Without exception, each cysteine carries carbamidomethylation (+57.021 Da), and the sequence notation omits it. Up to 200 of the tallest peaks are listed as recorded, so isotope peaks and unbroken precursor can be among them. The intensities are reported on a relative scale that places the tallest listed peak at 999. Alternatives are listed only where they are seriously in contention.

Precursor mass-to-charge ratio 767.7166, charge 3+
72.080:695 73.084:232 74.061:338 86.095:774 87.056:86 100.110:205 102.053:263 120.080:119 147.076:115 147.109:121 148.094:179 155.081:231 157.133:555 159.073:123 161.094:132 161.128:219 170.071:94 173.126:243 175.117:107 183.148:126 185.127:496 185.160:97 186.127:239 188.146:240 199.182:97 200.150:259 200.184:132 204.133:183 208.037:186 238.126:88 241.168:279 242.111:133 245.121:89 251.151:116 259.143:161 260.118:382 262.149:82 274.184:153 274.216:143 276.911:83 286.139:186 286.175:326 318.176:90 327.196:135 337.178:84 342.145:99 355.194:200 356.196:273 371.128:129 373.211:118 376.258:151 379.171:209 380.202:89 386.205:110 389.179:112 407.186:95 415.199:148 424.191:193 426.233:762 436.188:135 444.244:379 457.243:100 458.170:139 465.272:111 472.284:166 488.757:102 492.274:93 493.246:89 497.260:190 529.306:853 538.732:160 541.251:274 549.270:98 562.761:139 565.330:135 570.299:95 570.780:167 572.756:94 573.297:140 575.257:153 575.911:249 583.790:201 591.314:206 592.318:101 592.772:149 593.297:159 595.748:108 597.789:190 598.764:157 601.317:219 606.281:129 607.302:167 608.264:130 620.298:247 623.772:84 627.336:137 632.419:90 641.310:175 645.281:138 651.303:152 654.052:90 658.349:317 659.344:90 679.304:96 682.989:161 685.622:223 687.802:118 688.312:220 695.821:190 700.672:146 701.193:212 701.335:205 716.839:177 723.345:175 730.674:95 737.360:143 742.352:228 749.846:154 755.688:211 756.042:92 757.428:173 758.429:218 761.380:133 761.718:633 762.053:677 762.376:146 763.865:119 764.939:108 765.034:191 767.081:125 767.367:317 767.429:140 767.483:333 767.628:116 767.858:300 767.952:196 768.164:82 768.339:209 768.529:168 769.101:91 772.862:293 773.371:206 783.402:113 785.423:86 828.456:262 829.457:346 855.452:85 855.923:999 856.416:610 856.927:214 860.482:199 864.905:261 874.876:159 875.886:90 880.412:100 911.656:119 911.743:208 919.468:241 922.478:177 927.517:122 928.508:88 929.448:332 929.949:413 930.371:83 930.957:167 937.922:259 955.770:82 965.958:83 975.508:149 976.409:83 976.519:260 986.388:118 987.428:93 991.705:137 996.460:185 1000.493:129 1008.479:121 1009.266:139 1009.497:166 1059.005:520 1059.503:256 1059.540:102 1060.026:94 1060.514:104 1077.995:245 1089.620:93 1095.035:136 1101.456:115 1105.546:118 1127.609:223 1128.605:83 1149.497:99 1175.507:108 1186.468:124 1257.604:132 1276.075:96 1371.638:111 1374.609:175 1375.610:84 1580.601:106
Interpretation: LATSAFPSYDVAEVAVEGPISR + a sodium ion in place of a proton (+21.982 Da) (site open) (probable, 90%)
Protein: Signal peptide peptidase SppA (sppA, I3R2W6)
Neutral mass: 2300.128 Da
Peak annotations: V immonium (72.080), T immonium (74.061), L/I immonium (86.095), E immonium (102.053), F immonium (120.080), a2 (157.133), y1 (175.117), b2 (185.127), y2-NH3 (245.121), y2 (262.149), VEG internal (286.139), b3 (286.175), b4-H2O (355.194), b4 (373.211), b5-H2O (426.233), b5 (444.244), y4 (472.284), y5 (529.306), b6-H2O (573.297), b6 (591.314), b6 isotope (592.318), y6 (658.349), y7 (757.428), parent-H2O+++ (761.718), parent-H2O+++ isotope (762.053), y14++ (763.865), y8 (828.456), y16++ (855.923), y9 (927.517), y17++ (929.448), y17++ isotope (929.949), y19++ (1008.479), y20++ (1059.005), y20++ isotope (1059.503), y11 (1127.609), y11 isotope (1128.605), b13 (1374.609), b13 isotope (1375.610)

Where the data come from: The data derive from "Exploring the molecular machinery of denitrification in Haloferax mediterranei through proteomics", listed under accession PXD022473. Sample: Haloferax mediterranei ATCC 33500. Experimental condition: strain: R-4 (ATCC 33500); material: membrane fraction (detergent micelles); genotype: wild type; treatment: anaerobic with 50 mM nitrate (denitrifying); time: 6 days anaerobic incubation; medium: 20% salt water with 0.5% yeast extract; extract: Triton X-100 solubilised membrane proteins; method: reversed-phase peptide LC, positive ESI QTOF, Auto MS/MS. Digestion of the proteins employed trypsin. Precursors were fragmented using CID.